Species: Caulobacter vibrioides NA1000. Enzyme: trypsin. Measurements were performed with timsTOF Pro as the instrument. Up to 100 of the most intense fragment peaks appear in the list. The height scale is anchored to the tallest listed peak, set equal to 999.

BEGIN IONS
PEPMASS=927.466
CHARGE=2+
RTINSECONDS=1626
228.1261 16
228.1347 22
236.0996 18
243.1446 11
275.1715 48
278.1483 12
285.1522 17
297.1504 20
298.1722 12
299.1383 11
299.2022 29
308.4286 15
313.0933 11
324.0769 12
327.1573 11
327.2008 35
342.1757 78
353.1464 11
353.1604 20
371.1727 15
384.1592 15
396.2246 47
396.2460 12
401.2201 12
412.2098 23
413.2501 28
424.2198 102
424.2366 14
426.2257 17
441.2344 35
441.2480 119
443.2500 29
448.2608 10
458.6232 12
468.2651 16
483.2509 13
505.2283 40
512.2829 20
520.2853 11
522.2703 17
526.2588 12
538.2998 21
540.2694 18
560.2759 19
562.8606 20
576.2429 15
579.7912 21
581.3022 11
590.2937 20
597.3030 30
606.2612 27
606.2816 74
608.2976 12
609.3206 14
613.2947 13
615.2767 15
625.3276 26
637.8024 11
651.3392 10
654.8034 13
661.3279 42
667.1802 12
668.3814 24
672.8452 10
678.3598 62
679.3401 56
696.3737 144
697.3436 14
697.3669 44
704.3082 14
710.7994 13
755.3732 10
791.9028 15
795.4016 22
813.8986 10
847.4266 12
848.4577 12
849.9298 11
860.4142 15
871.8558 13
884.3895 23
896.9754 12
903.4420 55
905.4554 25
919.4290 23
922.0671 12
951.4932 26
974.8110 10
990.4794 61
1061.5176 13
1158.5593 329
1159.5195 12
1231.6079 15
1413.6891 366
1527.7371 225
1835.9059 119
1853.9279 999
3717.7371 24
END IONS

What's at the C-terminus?
Lysine, i.e. K.

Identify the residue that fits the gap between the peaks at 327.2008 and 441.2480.
The two peaks differ by 114.0472; this matches asparagine (N), residue mass 114.0429.

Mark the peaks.
b3+ = 228.13 | y3+ = 275.17 | internal NPS = 299.14 | b4+ = 327.20 | a5+ = 413.25 | b5-NH3+ = 424.22 | b5+ = 441.25 | y5+ = 505.23 | b6-H2O+ = 520.29 | b6+ = 538.30 | y12++ = 579.79 | y6+ = 606.28 | b7-NH3+ = 608.30 | b7+ = 625.33 | b8-H2O+ = 678.36 | b8-NH3+ = 679.34 | b8+ = 696.37 | y16-H2O++ = 755.37 | y17++ = 813.90 | b10-NH3+ = 847.43 | y9+ = 903.44 | b11+ = 951.49 | y10+ = 990.48 | y11+ = 1061.52 | y12+ = 1158.56 | y15+ = 1413.69 | y16+ = 1527.74 | prec+ = 1853.93

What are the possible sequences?
GVAVNPSAPASPTVTDDGAK, almost certain, 99%

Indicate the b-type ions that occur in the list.
b3, b4, b5, b6, b7, b8 and b11.

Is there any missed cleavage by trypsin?
Zero.